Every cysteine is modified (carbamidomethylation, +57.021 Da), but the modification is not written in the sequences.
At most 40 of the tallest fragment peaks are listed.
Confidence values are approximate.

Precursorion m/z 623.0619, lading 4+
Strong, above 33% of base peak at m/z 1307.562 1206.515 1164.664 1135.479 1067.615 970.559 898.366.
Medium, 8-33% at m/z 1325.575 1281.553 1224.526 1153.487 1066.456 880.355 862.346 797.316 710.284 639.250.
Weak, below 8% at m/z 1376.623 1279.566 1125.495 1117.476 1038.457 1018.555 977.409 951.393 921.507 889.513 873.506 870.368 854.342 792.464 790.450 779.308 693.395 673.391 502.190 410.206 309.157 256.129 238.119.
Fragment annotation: y6 at 673.391; y8 +SI at 873.506; y9 +P at 970.559; y10 +P at 1067.615; y11 +P at 1164.664; b4 at 502.190; b5 +H at 639.250; b6 +A at 710.284; b7 +S at 797.316; b8 +T at 898.366; b10 +PA at 1066.456; b11 +S at 1153.487; b12 +A at 1224.526; b13 +T at 1325.575; b7-H2O at 779.308; b8-H2O at 880.355; b9-H2O at 977.409; b11-H2O at 1135.479; b12-H2O at 1206.515; b13-H2O at 1307.562; a8 at 870.368; a10 at 1038.457; a11 at 1125.495; int(PAS-H2O) at 238.119; int(PAS) at 256.129
Top candidate: RDDDHASTPASATPPPSINALVEK (0.99)
Elemental formula: C105H169N31O39
Intensity explained: 88%
From protein: Coronin (LOC113494470, A0A7E5VK19)
Position in protein: 501-524
Protein's organism: Trichoplusia ni

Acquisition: The study covers Spodoptera frugiperda and Trichoplusia ni. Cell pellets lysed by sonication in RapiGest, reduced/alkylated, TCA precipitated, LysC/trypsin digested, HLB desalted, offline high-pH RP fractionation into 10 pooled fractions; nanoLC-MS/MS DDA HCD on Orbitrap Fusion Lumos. Recorded for this sample: strain: High Five; material: cells; extract: tryptic peptides, high pH reversed-phase prefractionated; method: MaxQuant Andromeda peak list, HCD FTMS. Protease: trypsin. The software merged each recognised isotope cluster into one peak at charge 1.